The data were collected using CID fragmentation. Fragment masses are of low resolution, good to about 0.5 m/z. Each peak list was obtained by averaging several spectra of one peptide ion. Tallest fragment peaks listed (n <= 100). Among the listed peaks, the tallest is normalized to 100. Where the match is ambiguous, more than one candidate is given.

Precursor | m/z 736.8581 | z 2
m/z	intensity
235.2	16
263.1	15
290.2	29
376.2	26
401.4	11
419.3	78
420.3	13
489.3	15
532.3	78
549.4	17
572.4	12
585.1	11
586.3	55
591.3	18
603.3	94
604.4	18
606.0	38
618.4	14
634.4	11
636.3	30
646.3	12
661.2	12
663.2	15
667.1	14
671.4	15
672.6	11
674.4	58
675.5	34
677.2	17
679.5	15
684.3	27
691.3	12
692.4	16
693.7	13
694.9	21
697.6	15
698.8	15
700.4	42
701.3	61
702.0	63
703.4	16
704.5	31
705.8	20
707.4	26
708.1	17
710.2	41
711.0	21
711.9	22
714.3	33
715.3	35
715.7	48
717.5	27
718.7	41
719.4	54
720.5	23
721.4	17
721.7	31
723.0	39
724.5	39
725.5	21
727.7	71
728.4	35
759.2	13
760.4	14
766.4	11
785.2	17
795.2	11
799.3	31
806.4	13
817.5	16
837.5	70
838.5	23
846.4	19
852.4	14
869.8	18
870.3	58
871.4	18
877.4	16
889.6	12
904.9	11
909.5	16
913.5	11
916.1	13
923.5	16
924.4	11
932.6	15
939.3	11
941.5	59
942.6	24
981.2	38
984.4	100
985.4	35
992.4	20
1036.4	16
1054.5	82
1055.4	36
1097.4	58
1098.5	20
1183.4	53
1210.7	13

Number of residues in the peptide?
A total of 12 residues.

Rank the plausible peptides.
DFLLM(ox)YAALEDR
Certainty: 0.99

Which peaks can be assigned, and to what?
290.2 [y2], 532.3 [y4], 603.3 [y5], 674.4 [y6], 837.5 [y7], 984.4 [y8], 1097.4 [y9], 549.4 [y9^2], 1210.7 [y10], 606.0 [y10^2], 679.5 [y11^2], 263.1 [b2], 376.2 [b3], 489.3 [b4], 636.3 [b5], 799.3 [b6], 870.3 [b7], 941.5 [b8], 1054.5 [b9], 1183.4 [b10], 618.4 [b5-H2O], 852.4 [b7-H2O], 923.5 [b8-H2O], 235.2 [a2], 419.3 [y3 or y7^2], 727.7 [parent-H2O^2], 604.4 [y5+i], 838.5 [y7+i], 871.4 [b7+i], 924.4 [b8-H2O+i], 942.6 [b8+i], 985.4 [y8+i], 1055.4 [b9+i], 1098.5 [y9+i]

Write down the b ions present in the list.
b2, b3, b4, b5, b6, b7, b8, b9 and b10.

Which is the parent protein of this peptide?
General negative regulator of transcription subunit 2 (not2, P87240), residues 288 to 299.

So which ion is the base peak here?
That peak, m/z 984.4, is y8: the last 8 residues (MYAALEDR), charge 1+.

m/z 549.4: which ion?
For m/z 549.4, the assignment is y9^2: the last 9 residues (LMYAALEDR), charge 2+.